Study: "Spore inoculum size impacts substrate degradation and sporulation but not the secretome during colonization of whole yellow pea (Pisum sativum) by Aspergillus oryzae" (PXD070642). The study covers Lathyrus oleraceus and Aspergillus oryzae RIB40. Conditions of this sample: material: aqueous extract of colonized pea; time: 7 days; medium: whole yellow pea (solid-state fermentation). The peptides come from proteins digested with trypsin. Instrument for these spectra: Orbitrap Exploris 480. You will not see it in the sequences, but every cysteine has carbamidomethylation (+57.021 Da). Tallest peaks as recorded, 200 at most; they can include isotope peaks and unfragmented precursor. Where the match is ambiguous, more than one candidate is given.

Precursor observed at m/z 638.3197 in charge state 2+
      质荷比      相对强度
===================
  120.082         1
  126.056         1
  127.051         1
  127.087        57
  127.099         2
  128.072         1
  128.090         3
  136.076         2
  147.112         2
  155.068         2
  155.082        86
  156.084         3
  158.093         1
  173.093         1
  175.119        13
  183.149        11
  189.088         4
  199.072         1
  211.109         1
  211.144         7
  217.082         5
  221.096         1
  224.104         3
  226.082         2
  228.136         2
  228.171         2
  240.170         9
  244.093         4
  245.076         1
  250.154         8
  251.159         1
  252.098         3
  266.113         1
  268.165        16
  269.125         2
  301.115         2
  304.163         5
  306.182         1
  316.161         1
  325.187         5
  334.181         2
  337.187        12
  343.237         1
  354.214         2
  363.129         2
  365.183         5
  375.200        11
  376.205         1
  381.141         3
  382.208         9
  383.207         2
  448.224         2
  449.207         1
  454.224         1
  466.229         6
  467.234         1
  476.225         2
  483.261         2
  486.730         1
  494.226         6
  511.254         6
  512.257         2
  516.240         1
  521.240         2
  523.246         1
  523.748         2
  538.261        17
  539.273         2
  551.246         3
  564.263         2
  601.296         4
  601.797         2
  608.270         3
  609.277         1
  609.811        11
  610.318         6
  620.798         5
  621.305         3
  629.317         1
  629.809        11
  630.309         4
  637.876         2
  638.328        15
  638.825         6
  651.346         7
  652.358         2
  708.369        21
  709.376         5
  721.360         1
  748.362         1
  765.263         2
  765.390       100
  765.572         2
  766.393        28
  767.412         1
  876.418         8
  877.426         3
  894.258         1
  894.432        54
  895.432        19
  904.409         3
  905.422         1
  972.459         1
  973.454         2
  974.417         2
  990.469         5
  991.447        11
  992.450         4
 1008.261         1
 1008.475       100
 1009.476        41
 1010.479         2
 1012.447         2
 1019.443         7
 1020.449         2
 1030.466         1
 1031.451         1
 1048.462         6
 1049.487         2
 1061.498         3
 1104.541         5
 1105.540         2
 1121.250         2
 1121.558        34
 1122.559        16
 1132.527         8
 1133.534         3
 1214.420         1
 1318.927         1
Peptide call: GPLNEGGLYAER
Conf.: 0.99
Formula: C55H86N16O19 | Precursor error: -0.5 ppm | Backbone bonds with an ion: 11 of 11 | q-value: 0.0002 | From protein: Beta-galactosidase A (lacA, Q2UCU3) | Protein positions: 851-862 | Species: Aspergillus oryzae
Matched peaks:
127.087 a2
128.090 a2 isotope
136.076 Imm-Y
155.082 b2
156.084 b2 isotope
158.093 y1-17
175.119 y1
183.149 internal PL-28
211.144 internal PL
226.082 internal NE-18
228.136 internal LN
240.170 a3
244.093 internal NE
250.154 b3-18
251.159 b3-18 isotope
268.165 b3
301.115 internal NEG
304.163 y2
325.187 internal PLN
354.214 a4
365.183 b4-17
375.200 y3
376.205 y3 isotope
382.208 b4
383.207 b4 isotope
494.226 b5-17
511.254 b5
512.257 b5 isotope
521.240 y4-17
538.261 y4
551.246 b6-17
601.296 y11-17(2+)
601.797 y11-17(2+) isotope
608.270 b7-17
609.277 b7-17 isotope
609.811 y11(2+)
610.318 y11(2+) isotope
629.317 parent-18(2+)
629.809 parent-17(2+)
630.309 parent-17(2+) isotope
651.346 y5
708.369 y6
709.376 y6 isotope
721.360 b8-17
748.362 y7-17
765.390 y7
766.393 y7 isotope
876.418 y8-18
877.426 y8-18 isotope
894.432 y8
895.432 y8 isotope
990.469 y9-18
991.447 y9-17
992.450 y9-17 isotope
1008.475 y9
1009.476 y9 isotope
1010.479 y9 2nd isotope
1104.541 y10-17
1105.540 y10-17 isotope
1121.558 y10
1122.559 y10 isotope